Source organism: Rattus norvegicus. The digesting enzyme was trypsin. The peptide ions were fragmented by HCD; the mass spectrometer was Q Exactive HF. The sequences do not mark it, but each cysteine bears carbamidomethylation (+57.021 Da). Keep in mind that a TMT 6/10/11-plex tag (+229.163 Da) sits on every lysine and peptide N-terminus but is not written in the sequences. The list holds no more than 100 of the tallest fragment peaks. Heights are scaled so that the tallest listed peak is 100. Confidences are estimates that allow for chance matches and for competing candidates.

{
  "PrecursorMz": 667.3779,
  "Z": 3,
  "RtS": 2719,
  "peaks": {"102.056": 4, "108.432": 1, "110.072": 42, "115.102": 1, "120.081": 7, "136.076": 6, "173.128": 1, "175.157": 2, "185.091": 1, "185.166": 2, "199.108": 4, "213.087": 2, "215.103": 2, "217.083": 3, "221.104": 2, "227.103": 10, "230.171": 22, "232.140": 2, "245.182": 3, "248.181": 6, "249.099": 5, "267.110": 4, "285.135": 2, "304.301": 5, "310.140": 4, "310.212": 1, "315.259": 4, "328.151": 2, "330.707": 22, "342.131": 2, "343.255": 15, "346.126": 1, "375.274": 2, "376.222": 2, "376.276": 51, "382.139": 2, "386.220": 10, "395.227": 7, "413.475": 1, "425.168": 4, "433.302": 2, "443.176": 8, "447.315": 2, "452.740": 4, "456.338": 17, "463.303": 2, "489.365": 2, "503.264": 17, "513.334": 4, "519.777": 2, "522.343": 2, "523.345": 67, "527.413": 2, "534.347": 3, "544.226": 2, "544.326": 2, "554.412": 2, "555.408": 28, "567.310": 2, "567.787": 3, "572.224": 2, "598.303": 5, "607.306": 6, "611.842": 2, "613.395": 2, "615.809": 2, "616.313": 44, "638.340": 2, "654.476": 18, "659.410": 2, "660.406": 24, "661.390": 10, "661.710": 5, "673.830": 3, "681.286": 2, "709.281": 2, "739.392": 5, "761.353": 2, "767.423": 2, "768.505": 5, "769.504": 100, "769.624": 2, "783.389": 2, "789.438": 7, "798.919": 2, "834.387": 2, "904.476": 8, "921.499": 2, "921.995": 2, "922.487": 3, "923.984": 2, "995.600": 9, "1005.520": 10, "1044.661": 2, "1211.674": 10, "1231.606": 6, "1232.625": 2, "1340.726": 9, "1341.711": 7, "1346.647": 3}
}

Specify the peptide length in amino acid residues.
13 residues.

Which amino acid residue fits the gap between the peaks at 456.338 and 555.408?
The gap comes to 99.070. The residue that fits is valine (V), residue mass 99.068.

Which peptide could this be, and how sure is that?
{"LLVVDPETDEHFK": "99%"}

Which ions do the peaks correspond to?
102.056 (imm(E)), 110.072 (imm(H)), 120.081 (imm(F)), 185.091 (internal-DP-CO), 199.108 (internal-PE-CO), 213.087 (internal-DP), 215.103 (internal-VD), 217.083 (internal-TD), 227.103 (internal-PE), 230.171 (tag ion), 249.099 (internal-EH-H2O), 267.110 (internal-EH), 285.135 (internal-HF), 310.140 (internal-PET-H2O), 315.259 (a1), 328.151 (internal-PET), 330.707 (y3++), 342.131 (internal-DPE), 343.255 (b1), 346.126 (internal-ETD), 376.276 (y1), 382.139 (internal-DEH), 386.220 (y4-H2O++), 395.227 (y4++), 443.176 (internal-DPET), 452.740 (y5++), 456.338 (b2), 503.264 (y6++), 523.345 (y2), 527.413 (a3), 555.408 (b3), 567.787 (y7++), 572.224 (internal-PETDE), 607.306 (y8-H2O++), 616.313 (y8++), 654.476 (b4), 660.406 (y3), 673.830 (y9++), 709.281 (internal-PETDEH), 739.392 (b11++), 769.504 (b5), 904.476 (y5), 995.600 (b7), 1005.520 (y6), 1211.674 (b9), 1231.606 (y8), 1340.726 (b10), 1346.647 (y9)